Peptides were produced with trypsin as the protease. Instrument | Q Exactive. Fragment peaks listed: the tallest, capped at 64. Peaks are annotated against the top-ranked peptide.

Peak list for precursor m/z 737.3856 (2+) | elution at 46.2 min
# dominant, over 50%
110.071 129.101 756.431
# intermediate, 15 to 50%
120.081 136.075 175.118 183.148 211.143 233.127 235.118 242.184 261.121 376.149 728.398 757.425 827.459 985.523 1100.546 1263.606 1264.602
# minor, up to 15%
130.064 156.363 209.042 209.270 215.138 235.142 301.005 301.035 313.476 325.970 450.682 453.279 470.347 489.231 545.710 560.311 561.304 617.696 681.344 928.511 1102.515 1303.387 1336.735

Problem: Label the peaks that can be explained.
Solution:
175.118  y(1)
560.311  y(5)
756.431  y(7)
827.459  y(8)
928.511  y(9)
985.523  y(10)
1263.606  y(12)
211.143  b(2)
489.231  b(4)
183.148  a(2)
376.149  internal PYD
136.075  imm. Y
1264.602  y(12) iso1

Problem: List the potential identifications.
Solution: LPYDGTAPVGTQVR [near certain]

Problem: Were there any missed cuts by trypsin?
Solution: There are none.

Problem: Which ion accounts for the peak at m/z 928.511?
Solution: At m/z 928.511 the ion is y(9), which denotes the last 9 residues (TAPVGTQVR), charge 1+.

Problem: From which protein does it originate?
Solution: Putative 2,5-diketo-D-gluconic acid reductase (NITMOv2_2022, A0A0K2GC65), residues 87 to 100.